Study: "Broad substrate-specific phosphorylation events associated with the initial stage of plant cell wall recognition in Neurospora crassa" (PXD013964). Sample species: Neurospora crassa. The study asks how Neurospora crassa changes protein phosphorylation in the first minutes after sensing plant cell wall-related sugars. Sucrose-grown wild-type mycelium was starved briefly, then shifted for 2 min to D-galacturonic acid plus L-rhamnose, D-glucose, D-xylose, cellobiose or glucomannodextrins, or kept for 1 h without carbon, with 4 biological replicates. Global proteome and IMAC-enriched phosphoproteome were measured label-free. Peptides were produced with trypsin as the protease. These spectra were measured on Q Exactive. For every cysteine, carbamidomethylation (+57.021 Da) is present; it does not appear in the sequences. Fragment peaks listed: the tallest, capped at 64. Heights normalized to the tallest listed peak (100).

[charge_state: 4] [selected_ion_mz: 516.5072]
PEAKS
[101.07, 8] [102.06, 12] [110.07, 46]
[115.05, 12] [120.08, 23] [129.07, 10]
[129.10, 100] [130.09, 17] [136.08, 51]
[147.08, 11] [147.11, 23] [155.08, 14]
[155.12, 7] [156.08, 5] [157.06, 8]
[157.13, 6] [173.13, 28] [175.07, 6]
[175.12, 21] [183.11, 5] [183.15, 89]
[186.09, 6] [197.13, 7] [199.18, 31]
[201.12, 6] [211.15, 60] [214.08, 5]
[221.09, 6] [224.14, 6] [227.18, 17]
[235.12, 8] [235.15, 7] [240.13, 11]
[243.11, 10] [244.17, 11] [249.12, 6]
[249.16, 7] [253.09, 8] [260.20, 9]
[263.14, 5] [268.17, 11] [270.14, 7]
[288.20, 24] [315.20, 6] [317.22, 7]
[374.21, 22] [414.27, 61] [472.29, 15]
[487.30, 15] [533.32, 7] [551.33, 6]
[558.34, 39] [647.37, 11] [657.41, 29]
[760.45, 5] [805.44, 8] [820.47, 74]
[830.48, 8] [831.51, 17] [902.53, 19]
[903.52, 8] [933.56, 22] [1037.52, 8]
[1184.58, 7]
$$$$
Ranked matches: {"GGSSIYGEKFEDEIHPGLK": "fairly confident, 90%"}
Modified residues: none; Chemical formula: C92H139N23O31; Calculated mass: 2062.0007 Da; Error: -0.5 ppm; Intensity explained: 34%; Backbone bonds with an ion: 8 of 18; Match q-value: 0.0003; Protein: Peptidyl-prolyl cis-trans isomerase-like 1 (ppi-1, Q7SF72); Taxon: Neurospora crassa; Measured neutral mass: 2062.000 Da; Residues whose order the peaks leave open: S3-K9, E11-I14
Labelled peaks:
- immonium E, 102.06
- immonium H, 110.07
- b2, 115.05
- immonium F, 120.08
- y1-H2O, 129.10
- y1-NH3, 130.09
- immonium Y, 136.08
- y1, 147.11
- y2, 260.20
- internal PGL, 268.17
- y3, 317.22
- y4, 414.27
- y5, 551.33
- y9, 1037.52
- y10, 1184.58